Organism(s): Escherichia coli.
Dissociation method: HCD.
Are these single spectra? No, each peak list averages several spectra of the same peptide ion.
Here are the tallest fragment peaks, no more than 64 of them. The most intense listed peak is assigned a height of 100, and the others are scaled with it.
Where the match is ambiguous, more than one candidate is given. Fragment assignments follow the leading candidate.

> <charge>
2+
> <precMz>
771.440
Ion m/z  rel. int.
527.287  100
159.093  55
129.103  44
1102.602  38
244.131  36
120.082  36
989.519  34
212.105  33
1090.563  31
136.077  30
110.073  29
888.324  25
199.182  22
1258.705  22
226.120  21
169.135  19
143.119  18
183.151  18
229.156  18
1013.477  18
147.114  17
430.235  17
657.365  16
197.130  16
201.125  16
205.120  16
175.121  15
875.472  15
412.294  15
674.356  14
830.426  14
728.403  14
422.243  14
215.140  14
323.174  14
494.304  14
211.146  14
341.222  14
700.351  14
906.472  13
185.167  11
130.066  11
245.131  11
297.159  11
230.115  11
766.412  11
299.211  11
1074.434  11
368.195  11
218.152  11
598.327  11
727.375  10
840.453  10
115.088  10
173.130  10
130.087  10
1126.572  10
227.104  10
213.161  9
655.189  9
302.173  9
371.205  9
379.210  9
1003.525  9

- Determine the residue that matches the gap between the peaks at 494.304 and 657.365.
  A residue mass of 163.063, that of tyrosine (Y), matches the observed gap of 163.061.

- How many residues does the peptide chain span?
  14 residues long.

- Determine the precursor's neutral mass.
  1540.865 Da, the result of (m/z minus 1.00728) times 2.

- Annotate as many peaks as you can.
  120.082	imm F
129.103	y(1)-H2O
130.087	y(1)-NH3
136.077	imm Y
143.119	a(2)
147.114	y(1)
201.125	y(2)-NH3
218.152	y(2)
341.222	b(4)
494.304	y(4)
657.365	y(5)
728.403	y(6)
875.472	y(7)
989.519	y(8)
1102.602	y(9)
1258.705	y(11)

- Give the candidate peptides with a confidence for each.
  {"LGIGVINFAYYLAK": "99%"}

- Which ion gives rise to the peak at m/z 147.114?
  That's y(1) at m/z 147.114, in other words the last residue (K), charge 1+.